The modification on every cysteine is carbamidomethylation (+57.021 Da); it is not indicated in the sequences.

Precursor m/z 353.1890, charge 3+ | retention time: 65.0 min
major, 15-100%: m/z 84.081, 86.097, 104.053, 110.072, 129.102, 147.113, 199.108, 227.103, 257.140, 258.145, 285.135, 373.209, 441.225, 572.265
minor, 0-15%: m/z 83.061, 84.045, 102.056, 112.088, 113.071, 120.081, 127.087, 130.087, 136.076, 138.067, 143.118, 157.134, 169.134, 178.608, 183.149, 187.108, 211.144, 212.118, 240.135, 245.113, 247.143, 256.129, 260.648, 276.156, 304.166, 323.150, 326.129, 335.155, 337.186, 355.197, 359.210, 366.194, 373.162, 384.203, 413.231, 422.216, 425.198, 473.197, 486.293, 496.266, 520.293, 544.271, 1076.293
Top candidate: HFVGMLPEK
Reliability: 0.99
Modified residues: none
Share of listed intensity explained: 88%
Bond coverage: 7 of 8
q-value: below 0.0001
Observed mass: 1056.545 Da
Order not fixed by the main ion series: H1-F2
Peak labels: 84.05: imm E-H2O, 84.08: imm K-NH3, 86.10: imm L/I, 102.06: imm E, 104.05: imm M, 110.07: imm H, 120.08: imm F, 129.10: y1-H2O+, 130.09: y1-NH3+, 147.11: y1+, 183.15: int(LP-CO), 187.11: y3++, 199.11: int(PE-CO), 211.14: int(LP), 227.10: int(PE), 247.14: int(FV), 257.14: a2+, 258.15: y2-H2O+, 276.16: y2+, 285.14: b2+, 304.17: int(FVG), 355.20: y3-H2O+, 366.19: b3-H2O+, 373.21: y3+, 384.20: b3+, 413.23: a4+, 441.23: b4+, 486.29: y4+, 544.27: a5+, 572.27: b5+

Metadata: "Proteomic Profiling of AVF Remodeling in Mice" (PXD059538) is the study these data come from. The sample was obtained from Mus musculus. The study examines early vascular remodeling after arteriovenous fistula (AVF) creation in mice. Inferior vena cava tissue was collected at postoperative day 7 from AVF and sham-operated male mice and profiled by proteomics to find differentially expressed proteins and pathways. Sample details: material: inferior vena cava tissue; time: postoperative day 7. Digestion protease: trypsin. The measurements were made on Q Exactive HF.